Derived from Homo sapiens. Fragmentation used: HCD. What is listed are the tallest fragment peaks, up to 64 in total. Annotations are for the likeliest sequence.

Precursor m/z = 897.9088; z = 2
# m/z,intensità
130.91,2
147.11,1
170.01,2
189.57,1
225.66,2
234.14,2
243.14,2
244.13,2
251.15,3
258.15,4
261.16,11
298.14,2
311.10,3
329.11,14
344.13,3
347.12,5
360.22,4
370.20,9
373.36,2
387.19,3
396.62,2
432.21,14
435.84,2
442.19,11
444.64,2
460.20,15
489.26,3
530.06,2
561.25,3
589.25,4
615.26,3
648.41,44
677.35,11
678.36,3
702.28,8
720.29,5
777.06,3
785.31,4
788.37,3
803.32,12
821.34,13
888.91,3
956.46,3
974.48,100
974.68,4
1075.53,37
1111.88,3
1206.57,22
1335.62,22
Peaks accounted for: 147.11 (y1), 243.14 (int IE), 244.13 (y2-NH3), 258.15 (int SGI), 261.16 (y2), 298.14 (int PAE), 329.11 (b4-H2O), 347.12 (b4), 360.22 (y3), 387.19 (int SGIE), 432.21 (a5), 442.19 (b5-H2O), 460.20 (b5), 489.26 (y4), 561.25 (a6), 589.25 (b6), 615.26 (int PAESTE), 677.35 (y6), 702.28 (b7-H2O), 720.29 (b7), 788.37 (y7-H2O), 803.32 (b8-H2O), 821.34 (b8), 888.91 (parent-H2O++), 956.46 (y9-H2O), 974.48 (y9), 1075.53 (y10), 1206.57 (y11), 1335.62 (y12)
Hits:
#1 SDSGIEMTPAESTEVNK	very strong
Calculated mass: 1793.7989 Da; Explained intensity: 77%; Cleavages seen: 10 of 16; From protein: Reticulon-1 (RTN1, Q16799); Order not shown by the fragments: S1-G4, P9-E11, S12-T13